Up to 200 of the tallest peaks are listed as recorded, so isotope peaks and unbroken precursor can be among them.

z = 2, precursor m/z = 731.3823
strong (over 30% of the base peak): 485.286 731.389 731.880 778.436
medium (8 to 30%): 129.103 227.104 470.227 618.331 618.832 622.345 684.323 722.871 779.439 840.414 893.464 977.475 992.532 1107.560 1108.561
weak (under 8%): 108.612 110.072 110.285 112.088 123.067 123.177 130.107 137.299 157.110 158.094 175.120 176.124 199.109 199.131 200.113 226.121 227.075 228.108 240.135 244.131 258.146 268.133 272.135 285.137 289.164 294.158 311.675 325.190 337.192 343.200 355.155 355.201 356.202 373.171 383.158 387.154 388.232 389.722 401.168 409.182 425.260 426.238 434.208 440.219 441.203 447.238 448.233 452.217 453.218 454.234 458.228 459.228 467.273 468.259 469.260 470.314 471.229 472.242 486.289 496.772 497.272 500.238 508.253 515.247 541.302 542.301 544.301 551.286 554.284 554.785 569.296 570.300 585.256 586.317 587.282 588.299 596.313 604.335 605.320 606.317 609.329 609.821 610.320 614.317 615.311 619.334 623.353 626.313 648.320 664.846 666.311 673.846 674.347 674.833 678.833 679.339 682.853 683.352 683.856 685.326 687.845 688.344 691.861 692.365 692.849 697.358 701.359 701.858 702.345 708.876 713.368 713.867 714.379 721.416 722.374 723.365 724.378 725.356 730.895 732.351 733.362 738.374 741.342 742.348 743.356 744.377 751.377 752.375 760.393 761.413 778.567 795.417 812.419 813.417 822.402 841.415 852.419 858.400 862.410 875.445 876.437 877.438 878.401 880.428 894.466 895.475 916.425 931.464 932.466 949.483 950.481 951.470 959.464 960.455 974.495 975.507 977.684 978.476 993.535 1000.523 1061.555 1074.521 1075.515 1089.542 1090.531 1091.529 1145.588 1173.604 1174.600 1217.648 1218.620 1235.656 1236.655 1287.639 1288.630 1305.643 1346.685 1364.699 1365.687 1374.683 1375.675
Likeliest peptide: PEKDVDGVHPVNR (prob. 99%)
Modifications: none; Elemental formula: C62H100N20O21; Calculated mass: 1460.7372 Da; Mass error: +8.8 ppm; Matched intensity: 66%; Bonds covered: 12 of 12; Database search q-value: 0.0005; Protein: Bifunctional protein FolD (folD, A0A8S0WGR9); Neutral mass: 1460.750 Da; Order not fixed by the main ion series: none
What each peak is: 110.072 [immonium H] | 112.088 [immonium R-NH3] | 157.110 [y1-H2O] | 158.094 [y1-NH3] | 175.120 [y1] | 176.124 [y1+i] | 199.109 [a2] | 200.113 [a2+i] | 227.104 [b2] | 228.108 [b2+i] | 240.135 [int EK-H2O] | 244.131 [int KD] | 258.146 [int EK] | 272.135 [y2-NH3] | 289.164 [y2] | 294.158 [int GVH] | 337.192 [b3-H2O] | 343.200 [int KDV] | 355.201 [b3] | 356.202 [b3+i] | 373.171 [int EKD] | 387.154 [int DVDG] | 388.232 [y3] | 389.722 [y7²⁺] | 409.182 [int DGVH] | 447.238 [y8²⁺] | 448.233 [int HPVN] | 452.217 [b4-H2O] | 453.218 [b4-H2O+i] | 458.228 [int KDVD] | 459.228 [int KDVD+i] | 467.273 [y4-H2O] | 468.259 [y4-NH3] | 469.260 [y4-NH3+i] | 470.227 [b4] | 471.229 [b4+i] | 472.242 [int EKDV] | 485.286 [y4] | 486.289 [y4+i] | 496.772 [y9²⁺] | 497.272 [y9²⁺+i] | 541.302 [a5] | 542.301 [a5+i] | 551.286 [b5-H2O] | 554.284 [y10²⁺] | 554.785 [y10²⁺+i] | 569.296 [b5] | 570.300 [b5+i] | 605.320 [y5-NH3] | 609.329 [y11-H2O²⁺] | 609.821 [y11-NH3²⁺] | 610.320 [y11-NH3²⁺+i] | 618.331 [y11²⁺] | 618.832 [y11²⁺+i] | 619.334 [y11²⁺+2i] | 622.345 [y5] | 623.353 [y5+i] | 666.311 [b6-H2O] | 673.846 [y12-H2O²⁺] | 674.347 [y12-H2O²⁺+i] | 682.853 [y12²⁺] | 683.352 [y12²⁺+i] | 683.856 [y12²⁺+2i] | 684.323 [b6] | 685.326 [b6+i] | 721.416 [y6] | 722.374 [precursor-H2O²⁺] | 722.871 [precursor-NH3²⁺] | 741.342 [b7] | 742.348 [b7+i] | 761.413 [y7-NH3] | 778.436 [y7] | 779.439 [y7+i] | 812.419 [a8] | 813.417 [a8+i] | 822.402 [b8-H2O] | 840.414 [b8] | 841.415 [b8+i] | 875.445 [y8-H2O] | 876.437 [y8-NH3] | 877.438 [y8-NH3+i] | 893.464 [y8] | 894.466 [y8+i] | 895.475 [y8+2i] | 949.483 [a9] | 950.481 [a9+i] | 959.464 [b9-H2O] | 960.455 [b9-NH3] | 975.507 [y9-NH3] | 977.475 [b9] | 978.476 [b9+i] | 992.532 [y9] | 993.535 [y9+i] | 1074.521 [b10] | 1089.542 [y10-H2O] | 1090.531 [y10-NH3] | 1091.529 [y10-NH3+i] | 1107.560 [y10] | 1108.561 [y10+i] | 1173.604 [b11] | 1174.600 [b11+i] | 1217.648 [y11-H2O] | 1218.620 [y11-NH3] | 1235.656 [y11] | 1236.655 [y11+i] | 1287.639 [b12] | 1346.685 [y12-H2O] | 1364.699 [y12]

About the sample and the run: The biological source of the sample is Acididesulfobacillus acetoxydans. The sample: strain: DSM 29876; material: cells; medium: anoxic basal medium with glycerol and yeast extract; time: mid-exponential phase; treatment: nitrate as electron acceptor (20 mM nitrate). The digesting enzyme was trypsin. Instrument used: Orbitrap Exploris 480. Fragmentation used: HCD.